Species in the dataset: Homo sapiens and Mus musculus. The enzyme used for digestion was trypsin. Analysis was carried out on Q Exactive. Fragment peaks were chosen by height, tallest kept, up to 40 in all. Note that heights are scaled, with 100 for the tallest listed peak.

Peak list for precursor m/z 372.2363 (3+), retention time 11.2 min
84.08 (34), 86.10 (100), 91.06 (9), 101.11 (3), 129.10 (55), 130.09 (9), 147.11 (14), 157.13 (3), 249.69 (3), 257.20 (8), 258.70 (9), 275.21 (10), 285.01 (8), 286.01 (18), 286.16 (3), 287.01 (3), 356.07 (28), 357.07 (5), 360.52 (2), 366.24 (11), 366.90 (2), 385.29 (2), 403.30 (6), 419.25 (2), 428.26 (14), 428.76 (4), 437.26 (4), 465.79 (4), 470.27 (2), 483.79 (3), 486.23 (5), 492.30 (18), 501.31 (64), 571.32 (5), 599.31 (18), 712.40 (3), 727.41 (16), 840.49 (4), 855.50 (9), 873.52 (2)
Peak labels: [(147.11, "y1"), (275.21, "y2"), (403.30, "y3"), (258.70, "y4(2+)"), (465.79, "y7(2+)"), (501.31, "y8(2+)"), (470.27, "b4"), (599.31, "b5"), (712.40, "b6"), (840.49, "b7"), (129.10, "y1-H2O"), (130.09, "y1-NH3"), (257.20, "y2-H2O"), (385.29, "y3-H2O"), (492.30, "y8-H2O(2+)"), (157.13, "a2"), (571.32, "a5"), (366.24, "p-H2O(3+)"), (486.23, "int. AREE"), (84.08, "imm. K-NH3"), (86.10, "imm. L/I"), (101.11, "imm. K")]
First choice: IAREEIKKK (confidence 0.99)
Modified residues: none | Calculated mass: 1113.6870 Da | Matched intensity: 74% | Cleavages seen: 7 of 8 | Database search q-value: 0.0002 | Taxon: Homo sapiens